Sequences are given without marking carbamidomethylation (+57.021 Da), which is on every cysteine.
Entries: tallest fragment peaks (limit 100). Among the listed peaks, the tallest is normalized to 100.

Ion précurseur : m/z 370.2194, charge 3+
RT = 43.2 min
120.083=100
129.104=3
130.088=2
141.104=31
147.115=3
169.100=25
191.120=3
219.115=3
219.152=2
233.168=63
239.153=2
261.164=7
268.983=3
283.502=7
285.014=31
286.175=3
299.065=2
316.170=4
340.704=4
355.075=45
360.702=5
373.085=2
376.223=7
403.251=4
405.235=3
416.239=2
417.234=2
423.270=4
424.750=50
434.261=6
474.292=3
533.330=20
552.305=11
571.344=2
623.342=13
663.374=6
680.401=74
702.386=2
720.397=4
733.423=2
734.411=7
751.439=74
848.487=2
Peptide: FLPAFVRMK
Conf.: 0.99
Modifications: none | Precursor mass error: +9.1 ppm | Share of listed intensity explained: 80% | Observed mass: 1107.636 Da
Annotated peaks:
ion	m/z
y1	147.115
y3	434.261
y4	533.330
y5	680.401
y5++	340.704
y6	751.439
y6++	376.223
y7	848.487
y7++	424.750
y7+++	283.502
b2	261.164
y1-H2O	129.104
y1-NH3	130.088
y3-NH3	417.234
y5-NH3	663.374
y6-NH3	734.411
y7-NH3++	416.239
a2	233.168
internal-PA-CO	141.104
internal-PA	169.100
internal-AF-CO	191.120
internal-AF	219.115
internal-PAF	316.170
internal-FVR	403.251
internal-AFVR	474.292
internal-PAFVR	571.344
internal-PAFVRM	702.386
immonium F	120.083

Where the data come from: The material is from Homo sapiens. Cleaved with trypsin. The fragments were produced by HCD.